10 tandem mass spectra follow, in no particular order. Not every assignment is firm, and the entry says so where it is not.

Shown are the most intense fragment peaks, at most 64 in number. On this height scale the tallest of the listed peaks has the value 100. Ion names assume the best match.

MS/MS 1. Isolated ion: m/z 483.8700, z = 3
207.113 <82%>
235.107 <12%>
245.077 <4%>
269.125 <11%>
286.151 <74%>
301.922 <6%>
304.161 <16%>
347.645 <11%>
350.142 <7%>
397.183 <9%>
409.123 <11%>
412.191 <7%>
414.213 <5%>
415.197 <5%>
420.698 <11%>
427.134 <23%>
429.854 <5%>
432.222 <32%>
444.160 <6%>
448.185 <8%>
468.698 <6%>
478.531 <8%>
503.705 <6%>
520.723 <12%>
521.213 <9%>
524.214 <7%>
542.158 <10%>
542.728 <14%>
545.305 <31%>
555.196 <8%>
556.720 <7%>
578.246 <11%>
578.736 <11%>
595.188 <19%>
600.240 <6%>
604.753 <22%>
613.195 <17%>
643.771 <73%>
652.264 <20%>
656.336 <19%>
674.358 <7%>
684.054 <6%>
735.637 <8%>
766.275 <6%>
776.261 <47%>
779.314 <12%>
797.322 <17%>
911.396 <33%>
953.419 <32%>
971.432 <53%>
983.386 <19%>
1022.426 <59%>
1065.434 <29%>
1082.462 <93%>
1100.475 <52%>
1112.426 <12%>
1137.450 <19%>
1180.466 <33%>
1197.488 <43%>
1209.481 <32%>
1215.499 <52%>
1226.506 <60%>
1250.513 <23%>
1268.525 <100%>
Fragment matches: none made
Ranking: not identified

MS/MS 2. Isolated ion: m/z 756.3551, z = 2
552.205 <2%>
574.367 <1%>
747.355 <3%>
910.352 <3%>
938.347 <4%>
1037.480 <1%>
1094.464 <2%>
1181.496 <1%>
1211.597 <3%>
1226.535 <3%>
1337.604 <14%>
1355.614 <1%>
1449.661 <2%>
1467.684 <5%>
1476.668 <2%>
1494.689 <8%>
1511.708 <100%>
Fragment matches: 574.367 y5; 938.347 b9; 1337.604 b13; 910.352 a9; 747.355 parent-H2O 2+; 1511.708 parent
Ranking: {"GGGEQETQELASKR, carrying a sodium ion in place of a proton (+21.982 Da) at an undetermined site": "35%"}

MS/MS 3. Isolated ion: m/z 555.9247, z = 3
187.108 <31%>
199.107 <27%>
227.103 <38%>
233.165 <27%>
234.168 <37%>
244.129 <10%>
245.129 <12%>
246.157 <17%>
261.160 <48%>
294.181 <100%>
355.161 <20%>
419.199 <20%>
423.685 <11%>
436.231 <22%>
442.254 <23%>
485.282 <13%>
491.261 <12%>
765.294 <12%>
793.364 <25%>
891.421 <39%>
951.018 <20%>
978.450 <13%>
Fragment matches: 246.157 y2; 436.231 y3; 793.364 y6; 978.450 y8; 187.108 b2; 419.199 y3-NH3; 355.161 int(PEQ)
Ranking: {"SVFPEQANNNEW(+3.99)AR": "40%"}

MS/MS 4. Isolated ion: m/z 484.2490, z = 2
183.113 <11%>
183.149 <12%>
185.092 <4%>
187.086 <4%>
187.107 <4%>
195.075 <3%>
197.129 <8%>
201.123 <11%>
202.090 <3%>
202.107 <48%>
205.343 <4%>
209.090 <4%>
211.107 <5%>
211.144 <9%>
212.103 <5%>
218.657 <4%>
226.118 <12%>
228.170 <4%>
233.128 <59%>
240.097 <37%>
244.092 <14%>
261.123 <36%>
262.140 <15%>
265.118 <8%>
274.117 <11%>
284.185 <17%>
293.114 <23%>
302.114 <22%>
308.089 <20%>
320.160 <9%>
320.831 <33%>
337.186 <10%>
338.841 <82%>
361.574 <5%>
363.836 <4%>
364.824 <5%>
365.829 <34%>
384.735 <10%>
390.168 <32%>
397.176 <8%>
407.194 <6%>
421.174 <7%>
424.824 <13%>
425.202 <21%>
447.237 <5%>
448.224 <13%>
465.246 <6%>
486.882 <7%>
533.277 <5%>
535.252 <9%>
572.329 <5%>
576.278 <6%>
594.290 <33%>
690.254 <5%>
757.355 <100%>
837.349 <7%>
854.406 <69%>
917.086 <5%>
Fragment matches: 337.186 y2; 465.246 y3; 594.290 y4; 757.355 y5; 854.406 y6; 211.144 b2; 320.160 y2-NH3; 447.237 y3-H2O; 448.224 y3-NH3; 576.278 y4-H2O; 183.149 a2; 390.168 int(PYE); 421.174 int(YEQ)
Ranking: {"LPYEQW(+3.99)K": "90%"}
Modified residues: oxidation to kynurenine on W6
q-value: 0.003

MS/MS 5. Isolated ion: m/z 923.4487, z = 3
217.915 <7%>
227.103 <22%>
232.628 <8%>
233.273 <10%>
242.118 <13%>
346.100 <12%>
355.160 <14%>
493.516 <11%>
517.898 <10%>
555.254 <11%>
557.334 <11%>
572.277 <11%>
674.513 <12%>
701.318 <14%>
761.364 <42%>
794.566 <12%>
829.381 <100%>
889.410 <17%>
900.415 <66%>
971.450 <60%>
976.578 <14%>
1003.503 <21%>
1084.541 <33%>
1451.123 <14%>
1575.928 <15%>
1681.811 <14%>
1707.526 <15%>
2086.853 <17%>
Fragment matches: 572.277 y6; 701.318 y7; 829.381 y9; 900.415 y10; 971.450 y11; 1084.541 y12; 761.364 b6; 889.410 b7; 555.254 y6-NH3; 227.103 int(PE); 355.160 int(PEQ)
Ranking: {"FIEHYAQLGPSSPEQLAAGAEEGGGPR": "90%"}
Modified residues: none
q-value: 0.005

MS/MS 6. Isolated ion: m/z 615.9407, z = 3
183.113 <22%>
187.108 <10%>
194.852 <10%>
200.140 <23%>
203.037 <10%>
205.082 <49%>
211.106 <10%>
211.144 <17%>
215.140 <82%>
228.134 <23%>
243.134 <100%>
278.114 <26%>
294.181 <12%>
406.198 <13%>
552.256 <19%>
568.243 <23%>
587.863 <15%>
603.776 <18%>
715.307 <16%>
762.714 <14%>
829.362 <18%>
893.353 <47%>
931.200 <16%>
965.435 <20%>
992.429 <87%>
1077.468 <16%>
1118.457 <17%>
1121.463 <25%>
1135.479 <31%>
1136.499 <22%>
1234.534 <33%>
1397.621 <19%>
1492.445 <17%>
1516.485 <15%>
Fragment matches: 205.082 y2; 243.134 b2; 406.198 b3; 1135.479 b9; 568.243 b9 2+; 1397.621 b11; 1118.457 b9-NH3; 215.140 a2; 278.114 int(YN)
Ranking: {"LEYNYNSHNVYIMAD": "90%"}
Modified residues: none
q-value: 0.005

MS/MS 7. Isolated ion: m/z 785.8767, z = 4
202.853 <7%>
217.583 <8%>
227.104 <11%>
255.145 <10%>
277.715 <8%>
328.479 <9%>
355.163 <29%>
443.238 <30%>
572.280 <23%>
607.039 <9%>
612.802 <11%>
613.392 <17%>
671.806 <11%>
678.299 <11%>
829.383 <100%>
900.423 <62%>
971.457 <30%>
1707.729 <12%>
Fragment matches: 443.238 y5; 572.280 y6; 829.383 y9; 900.423 y10; 971.457 y11; 255.145 y2-NH3; 355.163 b4-H2O; 227.104 int(PE)
Ranking: {"SLGDFIEHYAQLGPSSPEQLAAGAEEGGGPR": "60%"}

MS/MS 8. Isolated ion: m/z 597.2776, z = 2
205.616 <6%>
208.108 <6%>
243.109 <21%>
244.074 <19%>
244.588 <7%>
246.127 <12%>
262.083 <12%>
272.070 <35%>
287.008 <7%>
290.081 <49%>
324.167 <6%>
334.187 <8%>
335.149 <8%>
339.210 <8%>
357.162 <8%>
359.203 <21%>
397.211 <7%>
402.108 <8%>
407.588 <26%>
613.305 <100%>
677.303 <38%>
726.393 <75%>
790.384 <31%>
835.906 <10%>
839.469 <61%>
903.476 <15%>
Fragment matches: 359.203 y3; 677.303 y6; 790.384 y7; 903.476 y8; 290.081 b2; 613.305 y6-CH4SO; 726.393 y7-CH4SO; 839.469 y8-CH4SO; 272.070 b2-H2O; 262.083 a2
Ranking: {"EC(+57.02)ILGM(+15.99)NPSR as its M+1 isotope": "90%"}
Modified residues: carbamidomethylation on C2 and oxidation on M6
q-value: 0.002

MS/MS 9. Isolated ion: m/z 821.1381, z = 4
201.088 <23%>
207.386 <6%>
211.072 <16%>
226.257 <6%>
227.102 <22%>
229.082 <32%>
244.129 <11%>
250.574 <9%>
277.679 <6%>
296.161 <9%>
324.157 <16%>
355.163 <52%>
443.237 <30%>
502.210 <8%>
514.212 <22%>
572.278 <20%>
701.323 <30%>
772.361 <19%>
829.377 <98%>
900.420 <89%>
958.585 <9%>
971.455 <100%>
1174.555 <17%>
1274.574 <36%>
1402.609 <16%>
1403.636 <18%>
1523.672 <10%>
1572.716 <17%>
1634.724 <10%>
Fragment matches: 443.237 y5; 572.278 y6; 701.323 y7; 772.361 y8; 829.377 y9; 900.420 y10; 971.455 y11; 229.082 b2; 514.212 b5; 1274.574 b11; 1402.609 b12; 1572.716 b14; 211.072 b2-H2O; 324.157 b3-H2O; 201.088 a2; 227.102 int(PE); 355.163 int(PEQ)
Ranking: {"(+26.02)-DSLGDFIEHYAQLGPSSPEQLAAGAEEGGGPR": "35%"}

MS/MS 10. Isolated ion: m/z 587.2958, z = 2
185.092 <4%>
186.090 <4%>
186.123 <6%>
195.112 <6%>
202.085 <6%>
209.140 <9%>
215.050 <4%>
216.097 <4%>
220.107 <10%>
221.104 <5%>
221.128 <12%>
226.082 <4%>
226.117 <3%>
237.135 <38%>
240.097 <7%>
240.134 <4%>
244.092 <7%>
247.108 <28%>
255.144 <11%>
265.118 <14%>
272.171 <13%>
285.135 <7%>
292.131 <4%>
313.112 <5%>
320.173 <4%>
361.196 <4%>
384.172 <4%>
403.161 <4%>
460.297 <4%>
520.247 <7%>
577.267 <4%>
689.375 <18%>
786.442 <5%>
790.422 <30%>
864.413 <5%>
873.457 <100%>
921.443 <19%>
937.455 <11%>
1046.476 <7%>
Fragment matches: 272.171 y2; 689.375 y5; 790.422 y6; 937.455 y7; 237.135 b2; 384.172 b3; 255.144 y2-NH3; 873.457 y7-CH4SO; 320.173 b3-CH4SO; 209.140 a2
Ranking: {"VHM(+15.99)TW(+3.99)VQPR": "85%"}
Modified residues: oxidation on M3 and oxidation to kynurenine on W5
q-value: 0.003

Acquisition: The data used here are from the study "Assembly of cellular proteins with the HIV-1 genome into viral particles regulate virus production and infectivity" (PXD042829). The sample originates from Homo sapiens. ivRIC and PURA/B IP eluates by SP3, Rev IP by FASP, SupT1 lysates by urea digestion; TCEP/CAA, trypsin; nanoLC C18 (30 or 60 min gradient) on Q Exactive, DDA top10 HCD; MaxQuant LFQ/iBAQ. The digesting enzyme was trypsin. Spectrometer: Q Exactive. Fragment peaks have been charge-reduced to 1+ wherever their charge could be determined.